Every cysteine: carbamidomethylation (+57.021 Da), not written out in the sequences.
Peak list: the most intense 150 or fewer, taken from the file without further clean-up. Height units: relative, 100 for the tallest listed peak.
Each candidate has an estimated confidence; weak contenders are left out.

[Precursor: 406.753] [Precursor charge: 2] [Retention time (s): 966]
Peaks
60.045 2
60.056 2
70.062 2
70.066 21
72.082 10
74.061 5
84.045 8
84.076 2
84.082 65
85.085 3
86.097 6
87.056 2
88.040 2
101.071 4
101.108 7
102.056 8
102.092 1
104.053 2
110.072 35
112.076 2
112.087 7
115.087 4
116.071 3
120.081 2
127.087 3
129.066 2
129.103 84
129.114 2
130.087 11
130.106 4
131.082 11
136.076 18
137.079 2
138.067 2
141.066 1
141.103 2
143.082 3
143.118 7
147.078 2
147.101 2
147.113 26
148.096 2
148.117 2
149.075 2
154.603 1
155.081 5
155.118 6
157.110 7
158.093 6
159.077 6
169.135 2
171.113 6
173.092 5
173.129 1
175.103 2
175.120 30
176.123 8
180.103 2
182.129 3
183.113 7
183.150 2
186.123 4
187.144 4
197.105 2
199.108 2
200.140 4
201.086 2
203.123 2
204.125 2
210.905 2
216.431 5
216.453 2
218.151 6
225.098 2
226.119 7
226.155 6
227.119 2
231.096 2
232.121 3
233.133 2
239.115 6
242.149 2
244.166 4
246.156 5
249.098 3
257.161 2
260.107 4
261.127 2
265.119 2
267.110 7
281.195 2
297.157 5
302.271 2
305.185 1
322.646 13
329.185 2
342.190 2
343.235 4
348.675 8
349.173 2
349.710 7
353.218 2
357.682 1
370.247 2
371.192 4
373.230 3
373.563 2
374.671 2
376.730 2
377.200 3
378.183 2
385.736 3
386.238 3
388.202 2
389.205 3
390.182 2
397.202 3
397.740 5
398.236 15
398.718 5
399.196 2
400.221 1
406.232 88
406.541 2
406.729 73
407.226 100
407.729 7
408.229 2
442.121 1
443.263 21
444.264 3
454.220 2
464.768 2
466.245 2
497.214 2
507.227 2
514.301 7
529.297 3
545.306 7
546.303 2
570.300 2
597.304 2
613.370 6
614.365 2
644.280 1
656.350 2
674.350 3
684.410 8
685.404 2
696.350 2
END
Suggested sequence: KAVAPQAK
Assignment confidence: near certain, 99%
Close rivals: n/a
Mods: none
Chemical formula: C36H65N11O10
Theoretical neutral mass: 811.4916 Da
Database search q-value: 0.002
Taxon: Ectocarpus siliculosus
Precursor neutral mass: 811.491 Da
Specificity: one end was not made by the enzyme
Ions assigned: y1 +K (147.113), y2 +A (218.151), y4 +PQ (443.263), y5 +A (514.301), y6 +V (613.370), y7 +A (684.410), b2 +KA (200.140), b4 +VA (370.247), y1-H2O (129.103), y1-NH3 (130.087), y3-NH3 (329.185), b2-H2O (182.129), b2-NH3 (183.113), b4-NH3 (353.218), a1 (101.108), int AVA (242.149), int APQ (297.157), immonium P (70.066), immonium V (72.082), immonium Q-NH3 (84.045), immonium K-NH3 (84.082), immonium Q (101.071), immonium K-NH3 isotope (85.085), y1-H2O isotope (130.106), y1 isotope (148.117), y4 isotope (444.264)

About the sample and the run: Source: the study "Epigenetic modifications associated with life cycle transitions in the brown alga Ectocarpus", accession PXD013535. This sample is of Ectocarpus siliculosus origin. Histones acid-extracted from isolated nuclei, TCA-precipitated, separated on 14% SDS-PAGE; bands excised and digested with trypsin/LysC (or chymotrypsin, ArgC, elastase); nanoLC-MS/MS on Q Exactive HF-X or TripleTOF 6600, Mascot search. Recorded for this sample: strain: Ec32; material: histones from isolated nuclei; extract: acid-extracted histones, SDS-PAGE gel band, protease digest. The protein sample was treated with trypsin for digestion. Which instrument and fragmentation? Q Exactive HF-X and HCD.